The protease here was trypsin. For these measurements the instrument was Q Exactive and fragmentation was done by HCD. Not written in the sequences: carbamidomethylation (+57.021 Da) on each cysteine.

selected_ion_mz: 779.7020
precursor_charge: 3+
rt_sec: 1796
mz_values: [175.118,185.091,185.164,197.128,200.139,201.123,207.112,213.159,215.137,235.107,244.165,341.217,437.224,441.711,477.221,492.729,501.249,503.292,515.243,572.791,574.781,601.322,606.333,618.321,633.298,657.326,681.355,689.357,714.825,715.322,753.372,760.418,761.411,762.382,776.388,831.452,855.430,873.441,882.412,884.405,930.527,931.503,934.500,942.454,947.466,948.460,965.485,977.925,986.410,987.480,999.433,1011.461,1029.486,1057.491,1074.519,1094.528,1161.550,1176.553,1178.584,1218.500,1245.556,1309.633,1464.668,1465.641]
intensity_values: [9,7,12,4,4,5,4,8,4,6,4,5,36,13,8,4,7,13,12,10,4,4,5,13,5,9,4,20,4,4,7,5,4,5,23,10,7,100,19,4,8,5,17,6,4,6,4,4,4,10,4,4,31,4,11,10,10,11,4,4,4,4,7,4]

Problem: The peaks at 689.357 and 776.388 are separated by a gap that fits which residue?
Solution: Observed 87.031, residue mass 87.032, matched to serine (S).

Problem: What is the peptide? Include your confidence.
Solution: VLHQQM(ox)EFFSSNPSADTLNR - 0.98

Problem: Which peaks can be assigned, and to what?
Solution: 175.118 [y1], 503.292 [y4], 618.321 [y5], 689.357 [y6], 776.388 [y7], 873.441 [y8], 437.224 [y8^2+], 987.480 [y9], 1074.519 [y10], 1161.550 [y11], 213.159 [b2], 606.333 [b5], 753.372 [b6], 882.412 [b7], 441.711 [b7^2+], 1029.486 [b8], 515.243 [b8^2+], 1176.553 [b9], 1464.668 [b12], 855.430 [y8-H2O], 1057.491 [y10-NH3], 965.485 [b8-CH4SO], 1011.461 [b8-H2O], 1245.556 [b10-H2O], 185.164 [a2], 185.091 [internal PS], 197.128 [internal TL-H2O], 207.112 [internal FS-CO], 215.137 [internal TL], 235.107 [internal FS]

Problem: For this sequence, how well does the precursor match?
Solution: Computed m/z 779.7025, giving -0.6 ppm error.